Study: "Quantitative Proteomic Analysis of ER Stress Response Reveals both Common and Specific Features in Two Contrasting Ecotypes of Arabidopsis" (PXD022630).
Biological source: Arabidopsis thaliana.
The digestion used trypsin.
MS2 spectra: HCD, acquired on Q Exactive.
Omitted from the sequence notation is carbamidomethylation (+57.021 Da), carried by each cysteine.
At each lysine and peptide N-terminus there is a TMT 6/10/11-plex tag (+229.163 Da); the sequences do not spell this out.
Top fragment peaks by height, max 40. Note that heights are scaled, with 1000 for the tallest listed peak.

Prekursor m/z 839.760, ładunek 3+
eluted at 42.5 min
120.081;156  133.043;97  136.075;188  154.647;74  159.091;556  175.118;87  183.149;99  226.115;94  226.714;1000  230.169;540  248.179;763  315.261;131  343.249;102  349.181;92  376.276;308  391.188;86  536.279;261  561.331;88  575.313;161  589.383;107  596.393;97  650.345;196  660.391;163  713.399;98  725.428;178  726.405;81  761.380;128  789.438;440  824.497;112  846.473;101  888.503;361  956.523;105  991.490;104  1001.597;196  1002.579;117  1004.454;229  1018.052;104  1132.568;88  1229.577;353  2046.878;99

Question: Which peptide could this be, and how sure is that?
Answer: IM(ox)AVEVLWTPQNEADALSER 0.99

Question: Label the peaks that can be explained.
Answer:
- y(1), 175.118
- y(3), 391.188
- y(5), 575.313
- y(7), 761.380
- y(9), 1004.454
- y(11), 1229.577
- b(1), 343.249
- b(3), 561.331
- b(4), 660.391
- b(5), 789.438
- b(6), 888.503
- b(7), 1001.597
- b(4)-64, 596.393
- b(5)-64, 725.428
- b(6)-64, 824.497
- a(1), 315.261
- W immonium, 159.091
- cleaved tag, 230.169

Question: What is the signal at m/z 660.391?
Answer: The ion b(4) gives the peak at m/z 660.391; it corresponds to the first 4 residues (IMAV), charge 1+.